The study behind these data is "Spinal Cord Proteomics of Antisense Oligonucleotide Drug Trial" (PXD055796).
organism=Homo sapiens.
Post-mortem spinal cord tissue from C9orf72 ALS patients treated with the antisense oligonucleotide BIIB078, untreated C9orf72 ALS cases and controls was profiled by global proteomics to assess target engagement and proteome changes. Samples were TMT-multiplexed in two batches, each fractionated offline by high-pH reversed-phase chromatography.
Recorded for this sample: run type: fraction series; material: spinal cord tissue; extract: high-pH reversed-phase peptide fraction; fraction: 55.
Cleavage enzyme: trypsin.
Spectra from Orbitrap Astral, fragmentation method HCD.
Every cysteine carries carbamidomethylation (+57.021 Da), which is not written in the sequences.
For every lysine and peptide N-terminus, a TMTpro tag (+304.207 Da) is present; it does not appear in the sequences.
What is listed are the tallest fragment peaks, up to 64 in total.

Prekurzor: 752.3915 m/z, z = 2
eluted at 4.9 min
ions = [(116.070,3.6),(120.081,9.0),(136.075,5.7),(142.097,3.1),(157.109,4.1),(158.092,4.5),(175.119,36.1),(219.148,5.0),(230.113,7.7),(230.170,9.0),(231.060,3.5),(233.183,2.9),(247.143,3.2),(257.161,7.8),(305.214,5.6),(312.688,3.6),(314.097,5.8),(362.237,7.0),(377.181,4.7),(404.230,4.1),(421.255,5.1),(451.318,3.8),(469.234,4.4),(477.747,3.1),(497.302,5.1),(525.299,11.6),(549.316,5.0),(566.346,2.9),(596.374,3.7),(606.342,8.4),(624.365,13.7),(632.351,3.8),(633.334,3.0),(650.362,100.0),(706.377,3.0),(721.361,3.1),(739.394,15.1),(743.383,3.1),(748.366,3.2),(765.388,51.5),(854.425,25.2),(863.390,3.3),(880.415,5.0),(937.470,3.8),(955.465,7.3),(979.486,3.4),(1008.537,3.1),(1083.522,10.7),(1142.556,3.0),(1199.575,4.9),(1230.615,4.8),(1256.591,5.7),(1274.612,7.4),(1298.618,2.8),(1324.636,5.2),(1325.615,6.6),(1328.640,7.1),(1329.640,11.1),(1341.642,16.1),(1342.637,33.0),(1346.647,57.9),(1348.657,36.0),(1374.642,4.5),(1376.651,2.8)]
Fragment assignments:
imm(F)	120.081
imm(Y)	136.075
y_1-H2O	157.109
y_1-NH3	158.092
y_1	175.119
int(FV-CO)	219.148
int(TQ)	230.113
int(DD)	231.060
int(FV)	247.143
y_2-NH3	257.161
cleaved tag	305.214
b_1	362.237
int(TQF)	377.181
y_3-NH3	404.230
y_3	421.255
a_2	497.302
b_2	525.299
y_4	549.316
a_3	596.374
b_3	624.365
y_5-H2O	632.351
y_5-NH3	633.334
y_5	650.362
b_4	739.394
parent-H2O++	743.383
y_6-NH3	748.366
y_6	765.388
b_5	854.425
y_7-NH3	863.390
y_7	880.415
b_6-H2O	937.470
b_6	955.465
y_8	979.486
b_7	1083.522
y_9	1142.556
b_8	1230.615
b_9	1329.640
Assignment: GYVDDTQFVR, 99%
Chemical formula: C61[13C]7H103N15[15N]2O21 | Matched intensity: 62% | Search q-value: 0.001 | Termini: one end was not made by the enzyme | Residues whose order the peaks leave open: none